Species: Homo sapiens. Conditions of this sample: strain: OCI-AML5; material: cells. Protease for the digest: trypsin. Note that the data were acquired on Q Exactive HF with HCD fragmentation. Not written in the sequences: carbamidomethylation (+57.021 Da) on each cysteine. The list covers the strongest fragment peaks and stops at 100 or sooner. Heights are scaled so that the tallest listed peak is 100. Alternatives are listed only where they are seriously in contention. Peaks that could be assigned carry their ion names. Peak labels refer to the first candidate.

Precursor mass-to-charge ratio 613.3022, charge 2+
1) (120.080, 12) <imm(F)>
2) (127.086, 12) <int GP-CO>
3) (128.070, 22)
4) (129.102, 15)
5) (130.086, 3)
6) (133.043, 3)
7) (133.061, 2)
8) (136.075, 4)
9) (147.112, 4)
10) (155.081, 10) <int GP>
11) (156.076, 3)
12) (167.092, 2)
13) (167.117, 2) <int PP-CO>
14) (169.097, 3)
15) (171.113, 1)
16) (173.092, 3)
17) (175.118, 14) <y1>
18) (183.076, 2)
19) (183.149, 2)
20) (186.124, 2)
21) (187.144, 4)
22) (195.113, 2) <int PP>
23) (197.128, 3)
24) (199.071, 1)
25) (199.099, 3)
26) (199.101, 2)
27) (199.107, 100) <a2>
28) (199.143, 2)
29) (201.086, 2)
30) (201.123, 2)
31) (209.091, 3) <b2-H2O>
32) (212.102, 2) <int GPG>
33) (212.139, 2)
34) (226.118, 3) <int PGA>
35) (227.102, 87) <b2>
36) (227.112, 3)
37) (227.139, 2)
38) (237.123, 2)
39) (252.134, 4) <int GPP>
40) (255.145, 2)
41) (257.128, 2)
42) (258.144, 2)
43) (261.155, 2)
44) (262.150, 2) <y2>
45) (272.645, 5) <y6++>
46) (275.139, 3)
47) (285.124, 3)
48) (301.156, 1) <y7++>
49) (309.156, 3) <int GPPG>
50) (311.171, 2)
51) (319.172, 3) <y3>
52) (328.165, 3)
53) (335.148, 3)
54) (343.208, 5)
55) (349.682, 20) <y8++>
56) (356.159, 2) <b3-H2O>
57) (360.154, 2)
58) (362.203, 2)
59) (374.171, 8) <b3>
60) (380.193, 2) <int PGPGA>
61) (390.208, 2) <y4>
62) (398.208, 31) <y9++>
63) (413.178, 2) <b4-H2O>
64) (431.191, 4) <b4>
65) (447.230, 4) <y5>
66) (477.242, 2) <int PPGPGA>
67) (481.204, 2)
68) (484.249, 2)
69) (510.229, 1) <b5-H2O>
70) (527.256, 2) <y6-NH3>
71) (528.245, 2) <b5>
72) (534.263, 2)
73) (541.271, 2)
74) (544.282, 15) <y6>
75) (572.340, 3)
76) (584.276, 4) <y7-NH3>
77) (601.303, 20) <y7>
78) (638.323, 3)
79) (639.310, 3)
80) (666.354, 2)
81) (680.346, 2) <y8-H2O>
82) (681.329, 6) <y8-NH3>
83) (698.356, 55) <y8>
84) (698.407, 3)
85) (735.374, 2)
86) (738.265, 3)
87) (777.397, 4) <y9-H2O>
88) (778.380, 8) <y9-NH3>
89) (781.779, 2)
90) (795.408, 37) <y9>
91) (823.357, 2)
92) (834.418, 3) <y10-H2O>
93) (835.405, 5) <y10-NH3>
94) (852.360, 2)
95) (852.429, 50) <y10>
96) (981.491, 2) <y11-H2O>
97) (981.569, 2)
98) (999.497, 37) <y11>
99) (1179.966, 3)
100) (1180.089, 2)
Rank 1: (+26.02)-AEFGPPGPGAGSR
Certainty: good
Modifications: an acetaldehyde adduct on the N-terminus
Calculated monoisotopic mass: 1224.5887 Da
Matched intensity: 78%
Backbone bonds with an ion: 11 of 12
Organism: Homo sapiens